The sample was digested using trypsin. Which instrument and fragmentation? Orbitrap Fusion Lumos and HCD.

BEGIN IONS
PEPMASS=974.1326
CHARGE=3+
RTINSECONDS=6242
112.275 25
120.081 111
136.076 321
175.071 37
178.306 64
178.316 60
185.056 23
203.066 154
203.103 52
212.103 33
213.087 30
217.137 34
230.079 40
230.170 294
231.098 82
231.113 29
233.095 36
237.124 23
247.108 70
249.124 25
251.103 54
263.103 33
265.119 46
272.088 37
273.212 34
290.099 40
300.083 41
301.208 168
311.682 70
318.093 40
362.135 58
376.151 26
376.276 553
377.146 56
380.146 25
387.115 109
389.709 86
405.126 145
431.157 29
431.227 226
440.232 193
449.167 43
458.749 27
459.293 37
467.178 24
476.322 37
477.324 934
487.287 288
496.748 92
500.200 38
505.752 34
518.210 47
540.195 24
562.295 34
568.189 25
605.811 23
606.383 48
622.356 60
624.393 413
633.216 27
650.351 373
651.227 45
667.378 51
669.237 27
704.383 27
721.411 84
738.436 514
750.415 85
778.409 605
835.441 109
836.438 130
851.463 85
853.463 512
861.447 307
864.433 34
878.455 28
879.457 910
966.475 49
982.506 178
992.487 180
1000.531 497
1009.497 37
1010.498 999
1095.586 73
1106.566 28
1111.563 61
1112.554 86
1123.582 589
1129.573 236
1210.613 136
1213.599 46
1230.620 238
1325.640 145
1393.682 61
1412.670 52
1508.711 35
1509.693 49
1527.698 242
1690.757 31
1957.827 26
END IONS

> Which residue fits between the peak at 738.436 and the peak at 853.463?
Difference 115.027, in line with aspartate (D) (residue mass 115.027).

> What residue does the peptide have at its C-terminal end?
K (lysine).

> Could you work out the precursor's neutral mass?
Take the m/z, subtract 1.00728, multiply what remains by 3, and you get 2919.376 Da.

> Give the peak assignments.
y1 (376.28); y2 (477.32); y3 (624.39); y4 (738.44); y5 (853.46); y6 (1000.53); y7 (1129.57); y8 (1230.62); y9 (1393.68); y10 (1508.71); b1 (301.21); b2 (487.29); b3 (650.35); b4 (778.41); b5 (879.46); b6 (1010.50); b7 (1123.58); b8 (1210.61); b9 (1325.64); b10 (1412.67); b11 (1527.70); b12 (1690.76); y3-H2O (606.38); y4-NH3 (721.41); y5-NH3 (836.44); y7-H2O (1111.56); y7-NH3 (1112.55); y8-NH3 (1213.60); b5-H2O (861.45); b6-H2O (992.49); b11-H2O (1509.69); a1 (273.21); a2 (459.29); a3 (622.36); a4 (750.42); a5 (851.46); a6 (982.51); a7 (1095.59); int SD-CO (175.07); int SD-H2O (185.06); int SD (203.07); int TE-CO (203.10); int TE-H2O (213.09); int DN (230.08); int TE (231.10); int FT-H2O (231.11); int TM (233.10); int YT-CO (237.12); int YT-H2O (247.11); int FT (249.12); int FD (263.10); int YT (265.12); int SDS-H2O (272.09); int SDS (290.10); int DSD-H2O (300.08); int DSD (318.09); int DYT-H2O (362.14); int FDN (377.15); int DYT (380.15); int SDSD (405.13); int SDYT (467.18); imm F (120.08); imm Y (136.08); tag ion (230.17)

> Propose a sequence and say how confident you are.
{"(+229.16)-AWYQTMISDSDYTEFDNFTK(+229.16)": 0.99}

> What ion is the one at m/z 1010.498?
The ion b6 gives the peak at m/z 1010.498; it corresponds to the first 6 residues (AWYQTM), charge 1+.

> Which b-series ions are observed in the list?
b1, b2, b3, b4, b5, b6, b7, b8, b9, b10, b11 and b12.

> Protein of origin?
Large ribosomal subunit protein uL4y (RPL4D, P49691), residues 382 to 401 (other genes whose proteins hold it: 3).